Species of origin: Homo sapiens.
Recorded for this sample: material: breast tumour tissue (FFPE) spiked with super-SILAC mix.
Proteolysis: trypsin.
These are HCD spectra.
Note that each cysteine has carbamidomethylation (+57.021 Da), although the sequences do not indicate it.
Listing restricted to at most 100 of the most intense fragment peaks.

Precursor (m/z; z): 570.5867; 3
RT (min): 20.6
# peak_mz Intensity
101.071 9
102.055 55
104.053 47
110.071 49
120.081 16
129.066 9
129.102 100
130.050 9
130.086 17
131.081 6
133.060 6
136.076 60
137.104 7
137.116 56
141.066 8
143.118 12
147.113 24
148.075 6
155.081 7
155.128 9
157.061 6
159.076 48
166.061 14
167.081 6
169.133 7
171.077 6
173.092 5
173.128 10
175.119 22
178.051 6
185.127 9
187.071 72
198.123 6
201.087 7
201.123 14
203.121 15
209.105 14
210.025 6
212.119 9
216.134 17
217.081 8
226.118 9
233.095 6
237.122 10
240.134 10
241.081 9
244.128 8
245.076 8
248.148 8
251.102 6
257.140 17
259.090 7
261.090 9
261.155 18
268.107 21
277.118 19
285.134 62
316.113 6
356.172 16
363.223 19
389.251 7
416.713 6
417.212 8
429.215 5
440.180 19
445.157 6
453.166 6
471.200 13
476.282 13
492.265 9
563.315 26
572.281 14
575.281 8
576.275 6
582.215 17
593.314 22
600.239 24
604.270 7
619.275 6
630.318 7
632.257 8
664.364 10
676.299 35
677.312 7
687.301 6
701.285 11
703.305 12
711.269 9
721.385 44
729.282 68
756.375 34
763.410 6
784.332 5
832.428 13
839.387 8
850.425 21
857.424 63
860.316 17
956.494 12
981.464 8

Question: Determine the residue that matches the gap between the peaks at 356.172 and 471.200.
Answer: The distance between the peaks is 115.028, which fits the residue mass of aspartate (D), 115.027.

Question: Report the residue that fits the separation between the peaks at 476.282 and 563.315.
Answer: Here the gap is 87.033, a match for serine (S) with its residue mass of 87.032.

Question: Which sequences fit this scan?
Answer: FHADEEMEGTSSKNK
How sure: 0.99

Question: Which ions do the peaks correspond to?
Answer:
- y1-H2O, 129.102
- b6, 729.282
- b2, 285.134
- E immonium, 102.055
- H immonium, 110.071
- M immonium, 104.053
- y7, 721.385
- y5, 563.315
- b5, 600.239
- y1, 147.113
- y8, 850.425
- y2, 261.155
- y1-NH3, 130.086
- a2, 257.140
- b7, 860.316
- F immonium, 120.081
- b3, 356.172
- y4, 476.282
- b4, 471.200
- a6, 701.285
- y6, 664.364
- b6-H2O, 711.269
- y9, 981.464
- y2-NH3, 244.128
- y3, 389.251
- y2++, 131.081
- y8-H2O++, 416.713
- int(ADE), 316.113
- int(ADEE), 445.157

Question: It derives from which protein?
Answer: Phosphatidylinositol 3,4,5-trisphosphate-dependent Rac exchanger 1 protein (PREX1, Q8TCU6), residues 595 to 609.